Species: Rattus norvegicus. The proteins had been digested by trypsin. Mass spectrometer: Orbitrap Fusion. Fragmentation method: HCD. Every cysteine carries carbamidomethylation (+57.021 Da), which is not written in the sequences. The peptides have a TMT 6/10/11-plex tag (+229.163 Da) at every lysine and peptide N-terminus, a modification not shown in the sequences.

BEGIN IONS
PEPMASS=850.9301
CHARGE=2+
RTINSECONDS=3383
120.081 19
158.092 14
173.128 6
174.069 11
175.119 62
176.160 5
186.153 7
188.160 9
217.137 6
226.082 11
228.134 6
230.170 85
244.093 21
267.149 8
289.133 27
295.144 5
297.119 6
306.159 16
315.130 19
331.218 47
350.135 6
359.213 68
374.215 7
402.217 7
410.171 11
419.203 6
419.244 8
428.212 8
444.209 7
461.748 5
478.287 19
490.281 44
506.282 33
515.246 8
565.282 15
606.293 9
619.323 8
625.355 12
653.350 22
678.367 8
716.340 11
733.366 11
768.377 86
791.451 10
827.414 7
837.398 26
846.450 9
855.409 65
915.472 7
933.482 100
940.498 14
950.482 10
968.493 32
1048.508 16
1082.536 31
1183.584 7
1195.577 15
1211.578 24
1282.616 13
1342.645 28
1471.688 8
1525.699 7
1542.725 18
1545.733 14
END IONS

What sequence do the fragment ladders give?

The neutral mass calculated from the precursor m/z 850.9301 and charge 2+ is 1699.846 Da.

The y series goes from the C-terminus, and its starting value is water plus a proton (19.018):
y1 175.119: +156.101 = R
y2 306.159: +131.040 = M
y3 419.244: +113.085 = L/I
y4 490.281: +71.037 = A
y5 619.323: +129.042 = E
y6 733.366: +114.043 = N
y7 846.450: +113.084 = L/I
y8 933.482: +87.032 = S
y9 1048.508: +115.026 = D
y10 1195.577: +147.069 = F
y11 1342.645: +147.068 = F
Intact peptide (MH+) less the final y ion: 358.21 = E with the terminal +229.16

For the b series, read from the N-terminus and start from a proton (1.007):
b1 359.213: +358.206 = E with the terminal +229.16
b2 506.282: +147.069 = F
b3 653.350: +147.068 = F
b4 768.377: +115.027 = D
b5 855.409: +87.032 = S
b6 968.493: +113.084 = L/I
b7 1082.536: +114.043 = N
b8 1211.578: +129.042 = E
b9 1282.616: +71.038 = A
Last b -> MH+ - H2O (whole peptide): 400.23 = a gap (residues unknown)

So the match is EFFDSLNEAIMR, and its mass works out to 1699.844 Da. The ladders do not distinguish L from I.

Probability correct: 0.99
Identified fragments: 120.08 = imm. F, 158.09 = y1-NH3, 175.12 = y1, 226.08 = int NE-H2O, 228.13 = int LN, 230.17 = cleaved tag, 244.09 = int NE, 267.15 = int FF-CO, 289.13 = y2-NH3, 295.14 = int FF, 297.12 = int NEA-H2O, 306.16 = y2, 315.13 = int NEA, 331.22 = a1, 350.14 = int FDS, 359.21 = b1, 402.22 = y3-NH3, 410.17 = int FFD, 419.24 = y3, 428.21 = int LNEA, 444.21 = int SLNE, 478.29 = a2, 490.28 = y4, 506.28 = b2, 619.32 = y5, 625.36 = a3, 653.35 = b3, 716.34 = y6-NH3, 733.37 = y6, 768.38 = b4, 827.41 = a5, 837.40 = b5-H2O, 846.45 = y7, 855.41 = b5, 915.47 = y8-H2O, 933.48 = y8, 940.50 = a6, 950.48 = b6-H2O, 968.49 = b6, 1048.51 = y9, 1082.54 = b7, 1183.58 = a8, 1195.58 = y10, 1211.58 = b8, 1282.62 = b9, 1342.65 = y11